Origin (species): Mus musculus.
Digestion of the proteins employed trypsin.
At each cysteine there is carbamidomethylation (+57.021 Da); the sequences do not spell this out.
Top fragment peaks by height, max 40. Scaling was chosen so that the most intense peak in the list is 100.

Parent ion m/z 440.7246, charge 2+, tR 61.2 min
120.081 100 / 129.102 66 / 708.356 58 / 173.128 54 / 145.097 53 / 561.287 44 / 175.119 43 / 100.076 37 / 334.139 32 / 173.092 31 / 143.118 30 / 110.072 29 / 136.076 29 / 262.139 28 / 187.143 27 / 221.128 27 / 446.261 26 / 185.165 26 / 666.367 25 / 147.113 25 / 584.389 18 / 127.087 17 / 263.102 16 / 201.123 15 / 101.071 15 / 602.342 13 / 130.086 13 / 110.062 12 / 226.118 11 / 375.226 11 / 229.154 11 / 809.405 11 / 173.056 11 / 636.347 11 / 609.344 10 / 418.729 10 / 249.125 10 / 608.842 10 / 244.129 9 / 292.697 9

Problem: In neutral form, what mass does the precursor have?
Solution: Take the m/z, subtract 1.00728, multiply what remains by 2, and you get 879.435 Da.

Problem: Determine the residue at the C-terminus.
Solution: Lysine (K).

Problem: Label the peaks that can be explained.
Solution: y1 (147.113), y2 (262.139), y3 (375.226), y4 (446.261), y5 (561.287), y6 (708.356), y7 (809.405), b2 (173.092), y1-H2O (129.102), y1-NH3 (130.086), y2-H2O (244.129), a2 (145.097), int. FDA (334.139), F immonium (120.081)

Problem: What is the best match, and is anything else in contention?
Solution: ATFDAIS[Formyl]K (good)

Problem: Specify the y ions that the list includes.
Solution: y1, y2, y3, y4, y5, y6 and y7.

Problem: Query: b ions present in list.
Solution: b2.

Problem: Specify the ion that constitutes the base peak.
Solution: You are looking at F immonium at m/z 120.081, which corresponds to the immonium ion of phenylalanine.